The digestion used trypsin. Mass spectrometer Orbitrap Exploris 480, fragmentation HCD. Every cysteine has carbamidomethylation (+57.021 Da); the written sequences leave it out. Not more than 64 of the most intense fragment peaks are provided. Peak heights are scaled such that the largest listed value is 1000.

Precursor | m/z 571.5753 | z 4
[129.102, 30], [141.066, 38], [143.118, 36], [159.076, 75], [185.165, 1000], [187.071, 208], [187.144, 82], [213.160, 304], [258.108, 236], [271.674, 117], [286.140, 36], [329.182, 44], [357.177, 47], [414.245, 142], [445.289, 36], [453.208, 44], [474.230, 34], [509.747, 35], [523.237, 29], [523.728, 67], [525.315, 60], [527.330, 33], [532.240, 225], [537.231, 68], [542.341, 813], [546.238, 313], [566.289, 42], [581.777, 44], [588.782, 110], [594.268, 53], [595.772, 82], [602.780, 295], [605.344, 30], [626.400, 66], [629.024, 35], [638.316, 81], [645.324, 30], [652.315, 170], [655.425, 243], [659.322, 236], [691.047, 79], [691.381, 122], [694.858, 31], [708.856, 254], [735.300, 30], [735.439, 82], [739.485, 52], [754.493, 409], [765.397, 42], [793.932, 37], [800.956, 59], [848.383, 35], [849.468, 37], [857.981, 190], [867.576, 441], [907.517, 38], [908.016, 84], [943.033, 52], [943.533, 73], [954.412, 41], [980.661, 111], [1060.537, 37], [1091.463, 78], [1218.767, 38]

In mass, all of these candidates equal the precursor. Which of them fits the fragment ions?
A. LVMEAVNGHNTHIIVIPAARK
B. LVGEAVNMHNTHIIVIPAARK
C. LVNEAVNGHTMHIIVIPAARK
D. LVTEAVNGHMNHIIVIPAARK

Candidate B, LVGEAVNMHNTHIIVIPAARK. How many b and y ions does each candidate match? 14 for A, 20 for B, 12 for C and 12 for D.

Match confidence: confident
Peak annotations:
129.102  y1-H2O
159.076  internal GE-CO
185.165  a2
187.071  internal GE
213.160  b2
258.108  internal GEA
271.674  y5²⁺
286.140  internal VGE
357.177  internal VGEA
445.289  y4
525.315  y5-NH3
542.341  y5
605.344  y16³⁺
629.024  y17³⁺
652.315  b12²⁺
655.425  y6
691.047  y19³⁺
691.381  y19³⁺ 13C
708.856  b13²⁺
735.439  y13²⁺
754.493  y7
765.397  b14²⁺
800.956  y14²⁺
849.468  y15-NH3²⁺
857.981  y15²⁺
867.576  y8
907.517  y16²⁺
943.033  y17²⁺
943.533  y17²⁺ 13C
980.661  y9
1218.767  y11